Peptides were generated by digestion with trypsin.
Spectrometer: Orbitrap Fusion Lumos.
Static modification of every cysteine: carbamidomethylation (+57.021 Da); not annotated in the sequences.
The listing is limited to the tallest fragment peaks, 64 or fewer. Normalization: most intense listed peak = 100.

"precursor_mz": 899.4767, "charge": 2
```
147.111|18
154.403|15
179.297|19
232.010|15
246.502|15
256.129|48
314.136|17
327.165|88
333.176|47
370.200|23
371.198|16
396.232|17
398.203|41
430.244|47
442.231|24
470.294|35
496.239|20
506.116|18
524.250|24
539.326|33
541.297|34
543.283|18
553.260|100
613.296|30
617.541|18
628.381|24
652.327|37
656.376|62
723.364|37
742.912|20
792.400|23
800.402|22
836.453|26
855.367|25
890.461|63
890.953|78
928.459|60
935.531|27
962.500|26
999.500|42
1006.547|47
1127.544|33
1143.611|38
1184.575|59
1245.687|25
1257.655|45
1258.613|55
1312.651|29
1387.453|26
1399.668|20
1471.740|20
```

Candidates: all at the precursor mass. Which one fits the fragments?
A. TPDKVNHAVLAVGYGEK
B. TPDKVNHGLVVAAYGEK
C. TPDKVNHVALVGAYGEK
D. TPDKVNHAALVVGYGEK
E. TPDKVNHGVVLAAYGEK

Option A: TPDKVNHAVLAVGYGEK. b and y ions with a match: 18 for A, 13 for B, 14 for C, 15 for D and 11 for E.

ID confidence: 99%
Labelled peaks: 147.111: y1; 333.176: y3; 496.239: y4; 553.260: y5; 652.327: y6; 723.364: y7; 836.453: y8; 935.531: y9; 1006.547: y10; 1143.611: y11; 1257.655: y12; 742.912: y14²⁺; 314.136: b3; 442.231: b4; 541.297: b5; 792.400: b7; 962.500: b9; 1245.687: b12; 890.461: prec-H2O²⁺; 890.953: prec-NH3²⁺